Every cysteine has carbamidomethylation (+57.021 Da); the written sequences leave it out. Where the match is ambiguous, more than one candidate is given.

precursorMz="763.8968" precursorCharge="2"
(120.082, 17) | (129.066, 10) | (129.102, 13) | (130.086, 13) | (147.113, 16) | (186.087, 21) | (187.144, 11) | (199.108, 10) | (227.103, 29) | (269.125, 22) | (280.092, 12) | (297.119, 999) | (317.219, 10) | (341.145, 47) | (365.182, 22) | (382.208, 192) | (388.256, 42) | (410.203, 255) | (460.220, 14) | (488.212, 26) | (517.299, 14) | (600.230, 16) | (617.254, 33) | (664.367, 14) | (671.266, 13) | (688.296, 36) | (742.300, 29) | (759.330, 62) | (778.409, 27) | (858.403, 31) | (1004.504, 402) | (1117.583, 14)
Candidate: (pyro)-QGQLLPENFEAAVK [0.99]
Mods: cyclisation to pyroglutamate on the N-terminus
Theoretical neutral mass: 1525.7777 Da
Precursor error: +0.9 ppm
Share of listed intensity explained: 92%
Bond coverage: 9 of 13
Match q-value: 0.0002
Annotated peaks: b3+ at 297.119 | y9+ at 1004.504 | b4+ at 410.203 | a4+ at 382.208 | internal-PEN at 341.145 | y4+ at 388.256 | internal-PENFEA at 688.296 | internal-PENFE at 617.254 | internal-PE at 227.103 | y7+ at 778.409 | internal-PENF at 488.212 | a3+ at 269.125 | internal-GQ at 186.087 | immonium F at 120.082 | y1+ at 147.113 | y5+ at 517.299 | y10+ at 1117.583 | y6+ at 664.367 | y1-H2O+ at 129.102 | y1-NH3+ at 130.086 | b3-NH3+ at 280.092 | internal-PE-CO at 199.108 | y3+ at 317.219

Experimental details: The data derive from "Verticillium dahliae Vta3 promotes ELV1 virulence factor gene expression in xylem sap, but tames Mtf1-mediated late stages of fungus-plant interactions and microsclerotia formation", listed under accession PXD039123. The sample originates from Verticillium dahliae JR2. Sample details: strain: JR2; material: mycelium; medium: potato dextrose medium; time: 5 days growth; extract: GFP-Trap pull-down eluate. Proteins were cut into peptides with trypsin. For these measurements the instrument was Q Exactive HF. Charge deconvolution was applied to those fragments whose charge was readable.